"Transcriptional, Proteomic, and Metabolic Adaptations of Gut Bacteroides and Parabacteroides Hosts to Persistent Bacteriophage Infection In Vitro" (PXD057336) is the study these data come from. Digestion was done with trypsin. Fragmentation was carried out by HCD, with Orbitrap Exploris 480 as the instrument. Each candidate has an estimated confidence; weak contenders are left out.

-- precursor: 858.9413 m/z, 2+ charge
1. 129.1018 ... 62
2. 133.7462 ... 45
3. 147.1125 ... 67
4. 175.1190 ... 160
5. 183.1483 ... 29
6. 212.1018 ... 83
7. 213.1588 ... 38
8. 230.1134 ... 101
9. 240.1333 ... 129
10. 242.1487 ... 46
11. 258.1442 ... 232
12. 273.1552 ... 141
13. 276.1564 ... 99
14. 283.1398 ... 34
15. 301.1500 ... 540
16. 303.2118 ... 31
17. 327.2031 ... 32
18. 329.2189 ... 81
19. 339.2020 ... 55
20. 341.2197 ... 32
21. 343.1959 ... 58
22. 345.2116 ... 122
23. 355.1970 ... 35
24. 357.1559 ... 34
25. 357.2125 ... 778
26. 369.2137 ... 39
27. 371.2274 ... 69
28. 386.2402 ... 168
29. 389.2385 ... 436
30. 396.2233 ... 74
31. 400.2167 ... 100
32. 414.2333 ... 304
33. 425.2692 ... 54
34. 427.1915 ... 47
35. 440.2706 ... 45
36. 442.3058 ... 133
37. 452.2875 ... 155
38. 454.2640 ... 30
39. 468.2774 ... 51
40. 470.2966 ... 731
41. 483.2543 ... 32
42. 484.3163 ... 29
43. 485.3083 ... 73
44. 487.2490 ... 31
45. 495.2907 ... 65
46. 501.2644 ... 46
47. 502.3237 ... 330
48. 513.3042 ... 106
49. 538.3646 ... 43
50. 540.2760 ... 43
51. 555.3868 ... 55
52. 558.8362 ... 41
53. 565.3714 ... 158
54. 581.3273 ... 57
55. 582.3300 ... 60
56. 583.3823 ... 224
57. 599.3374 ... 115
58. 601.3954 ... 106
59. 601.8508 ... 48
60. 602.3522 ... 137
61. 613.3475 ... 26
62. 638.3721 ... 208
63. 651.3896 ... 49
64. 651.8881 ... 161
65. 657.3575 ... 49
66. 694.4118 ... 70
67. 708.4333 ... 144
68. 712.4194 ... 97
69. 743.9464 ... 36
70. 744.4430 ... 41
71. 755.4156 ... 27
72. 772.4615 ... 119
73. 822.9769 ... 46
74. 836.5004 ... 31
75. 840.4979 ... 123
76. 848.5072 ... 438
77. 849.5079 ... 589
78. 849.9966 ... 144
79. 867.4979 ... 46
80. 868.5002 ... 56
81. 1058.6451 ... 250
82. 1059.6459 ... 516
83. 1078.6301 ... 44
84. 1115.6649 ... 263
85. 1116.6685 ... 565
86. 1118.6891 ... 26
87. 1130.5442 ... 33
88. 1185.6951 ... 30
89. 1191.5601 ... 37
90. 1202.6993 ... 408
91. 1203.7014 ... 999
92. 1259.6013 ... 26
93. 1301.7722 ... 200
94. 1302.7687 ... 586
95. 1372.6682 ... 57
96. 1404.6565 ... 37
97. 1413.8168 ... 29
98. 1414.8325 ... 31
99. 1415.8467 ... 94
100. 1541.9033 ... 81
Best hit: KAIGGVC[+57.0215]LNEGC[+57.0215]IPTK (high)
Modified residues: carbamidomethylation on C7 and carbamidomethylation on C12; Molecular formula: C72H125N21O23S2; Monoisotopic mass: 1715.8699 Da; Precursor mass error: -1.1 ppm; Share of listed intensity explained: 3%; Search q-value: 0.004; Neutral mass: 1715.868 Da
Ion assignments: y1 (147.11) | y3 (345.21) | y10 (1191.56) | y13 (1404.66) | b13 (1372.67) | y1-H2O (129.10) | y3-H2O (327.20)
Probable co-eluting peptide: ATGAIVSGPIPLPTHKR (2+, m/z 858.00): y1 (175.12) | b3 (230.11) | b4 (301.15) | y2 (303.21) | b5 (414.23) | y3 (440.27) | b6 (513.30) | y5 (638.37) | b8 (657.36) | y7 (848.51) | y9 (1058.65) | y10 (1115.66) | y11 (1202.70) | y12 (1301.77)